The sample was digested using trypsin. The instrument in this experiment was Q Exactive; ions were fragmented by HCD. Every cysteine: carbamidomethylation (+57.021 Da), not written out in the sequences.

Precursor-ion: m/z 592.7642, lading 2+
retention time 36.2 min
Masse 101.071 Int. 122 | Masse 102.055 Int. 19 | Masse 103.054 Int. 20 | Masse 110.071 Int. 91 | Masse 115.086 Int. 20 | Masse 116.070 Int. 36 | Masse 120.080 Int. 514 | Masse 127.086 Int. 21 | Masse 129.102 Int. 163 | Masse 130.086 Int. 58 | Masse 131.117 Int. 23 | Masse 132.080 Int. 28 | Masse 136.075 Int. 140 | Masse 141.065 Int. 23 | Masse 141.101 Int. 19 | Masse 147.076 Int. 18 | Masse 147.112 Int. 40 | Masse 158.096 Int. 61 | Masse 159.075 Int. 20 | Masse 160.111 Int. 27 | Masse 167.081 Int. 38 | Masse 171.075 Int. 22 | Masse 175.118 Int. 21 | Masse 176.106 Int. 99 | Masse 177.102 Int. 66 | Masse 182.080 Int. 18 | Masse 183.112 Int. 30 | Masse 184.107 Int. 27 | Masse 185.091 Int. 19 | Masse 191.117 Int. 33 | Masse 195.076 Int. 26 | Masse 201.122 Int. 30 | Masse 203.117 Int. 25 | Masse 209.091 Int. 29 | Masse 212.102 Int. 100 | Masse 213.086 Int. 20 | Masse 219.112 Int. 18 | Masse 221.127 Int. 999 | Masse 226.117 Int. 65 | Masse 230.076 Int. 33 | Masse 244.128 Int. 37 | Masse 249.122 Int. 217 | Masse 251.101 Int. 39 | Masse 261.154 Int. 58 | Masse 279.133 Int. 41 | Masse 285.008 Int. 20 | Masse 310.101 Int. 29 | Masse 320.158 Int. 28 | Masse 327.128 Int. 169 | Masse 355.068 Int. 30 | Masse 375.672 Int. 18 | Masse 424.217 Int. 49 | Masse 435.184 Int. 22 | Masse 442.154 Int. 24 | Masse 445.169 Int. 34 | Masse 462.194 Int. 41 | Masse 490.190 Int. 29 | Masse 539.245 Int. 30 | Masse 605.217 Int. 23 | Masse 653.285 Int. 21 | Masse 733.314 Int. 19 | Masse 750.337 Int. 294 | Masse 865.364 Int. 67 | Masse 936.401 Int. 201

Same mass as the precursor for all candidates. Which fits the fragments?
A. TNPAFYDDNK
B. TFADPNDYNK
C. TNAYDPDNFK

B, TFADPNDYNK.

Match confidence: secure, 99%
Assignments:
- imm F, 120.080
- y1-H2O, 129.102
- y1-NH3, 130.086
- imm Y, 136.075
- y1, 147.112
- int. PN-CO, 184.107
- int. DP-CO, 185.091
- int. FA-CO, 191.117
- int. PN, 212.102
- int. DP, 213.086
- int. FA, 219.112
- a2, 221.127
- int. ND, 230.076
- y2-NH3, 244.128
- b2, 249.122
- y2, 261.154
- b3, 320.158
- int. DPN, 327.128
- y6 2+, 375.672
- y3, 424.217
- b4, 435.184
- int. DPND, 442.154
- int. PNDY, 490.190
- y4, 539.245
- y5, 653.285
- y6-NH3, 733.314
- y6, 750.337
- y7, 865.364
- y8, 936.401